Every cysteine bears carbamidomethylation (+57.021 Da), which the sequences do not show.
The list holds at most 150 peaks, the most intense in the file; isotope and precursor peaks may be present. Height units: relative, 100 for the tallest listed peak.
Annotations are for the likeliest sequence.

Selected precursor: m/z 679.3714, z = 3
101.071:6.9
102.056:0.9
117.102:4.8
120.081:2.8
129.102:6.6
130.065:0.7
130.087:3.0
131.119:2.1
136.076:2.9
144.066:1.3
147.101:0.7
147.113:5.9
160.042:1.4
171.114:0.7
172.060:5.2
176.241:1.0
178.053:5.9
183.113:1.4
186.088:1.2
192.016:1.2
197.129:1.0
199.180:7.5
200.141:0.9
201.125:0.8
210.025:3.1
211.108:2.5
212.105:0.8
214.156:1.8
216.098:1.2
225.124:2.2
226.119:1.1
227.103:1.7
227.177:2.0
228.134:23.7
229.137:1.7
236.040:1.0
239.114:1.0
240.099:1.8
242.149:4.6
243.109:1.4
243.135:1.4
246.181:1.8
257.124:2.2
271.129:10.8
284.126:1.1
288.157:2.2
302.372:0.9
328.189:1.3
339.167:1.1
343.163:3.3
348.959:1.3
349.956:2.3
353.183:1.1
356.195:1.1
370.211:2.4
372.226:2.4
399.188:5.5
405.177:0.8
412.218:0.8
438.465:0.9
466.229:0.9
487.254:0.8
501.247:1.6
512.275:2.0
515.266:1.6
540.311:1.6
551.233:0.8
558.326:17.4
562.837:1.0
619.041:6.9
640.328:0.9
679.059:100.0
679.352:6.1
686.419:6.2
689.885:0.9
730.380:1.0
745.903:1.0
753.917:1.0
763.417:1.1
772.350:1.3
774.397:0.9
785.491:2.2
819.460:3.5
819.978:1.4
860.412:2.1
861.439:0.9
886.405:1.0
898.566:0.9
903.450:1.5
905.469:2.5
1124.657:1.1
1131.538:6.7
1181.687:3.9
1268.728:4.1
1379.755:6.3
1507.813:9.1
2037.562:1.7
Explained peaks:
147.113: y1 +K
246.181: y2 +V
558.326: y6
686.419: y7 +K
785.491: y8 +V
898.566: y9 +L
1124.657: y11 +PE
562.837: y11²⁺
1181.687: y12 +G
1268.728: y13 +S
819.460: y16²⁺ +LQQ
172.060: b1 +[Acetyl]-E
271.129: b2 +V
399.188: b3 +Q
512.275: b4 +L
640.328: b5 +Q
129.102: y1-H2O
130.087: y1-NH3
540.311: y6-H2O
1379.755: y14-NH3
689.885: y14-H2O²⁺
1507.813: y15-NH3
753.917: y15-H2O²⁺
144.066: a1
243.135: a2
216.098: int(GAS)
226.119: int(PGA)
284.126: int(GPE)
370.211: int(QLQ)
412.218: int(PGASV)
101.071: imm(Q)
102.056: imm(E)
Sequence: [Acetyl]-EVQLQQSGPELVKPGASVK
Match probability: 99%
Runners-up: n/a
Mods: acetylation on the N-terminus
Molecular formula: C89H150N24O30
Theoretical neutral mass: 2035.0950 Da
Precursor mass error: -1.3 ppm
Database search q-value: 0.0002
Stretches of unproven order: P9-E10, P14-S17

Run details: Protein cleavage by trypsin. MS instrument: Orbitrap Fusion. Fragments with a clear isotope pattern were recalculated as singly charged ions.